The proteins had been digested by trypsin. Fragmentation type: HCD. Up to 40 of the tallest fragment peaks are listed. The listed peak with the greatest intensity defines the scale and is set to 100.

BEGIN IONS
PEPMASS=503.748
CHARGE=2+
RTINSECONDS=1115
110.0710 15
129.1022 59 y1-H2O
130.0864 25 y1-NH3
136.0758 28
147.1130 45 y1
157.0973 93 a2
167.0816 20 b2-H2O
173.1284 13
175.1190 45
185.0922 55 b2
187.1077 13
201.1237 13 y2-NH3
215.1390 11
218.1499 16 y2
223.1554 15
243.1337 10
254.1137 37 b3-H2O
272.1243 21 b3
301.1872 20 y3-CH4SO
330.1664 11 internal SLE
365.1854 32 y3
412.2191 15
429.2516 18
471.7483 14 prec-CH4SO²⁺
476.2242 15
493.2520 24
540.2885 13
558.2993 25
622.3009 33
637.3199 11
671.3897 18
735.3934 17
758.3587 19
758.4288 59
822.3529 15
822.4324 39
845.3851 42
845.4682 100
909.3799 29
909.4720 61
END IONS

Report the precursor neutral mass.
The calculation (m/z − 1.00728) × 2 returns 1005.481 Da.

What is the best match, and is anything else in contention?
PSSLEQM(+15.99)AK - near certain

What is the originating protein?
Trifunctional enzyme subunit beta, mitochondrial (HADHB, P55084), residues 283 to 291.

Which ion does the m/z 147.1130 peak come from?
The ion y1 gives the peak at m/z 147.1130; it corresponds to the last residue (K), charge 1+.

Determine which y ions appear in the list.
y1, y2 and y3.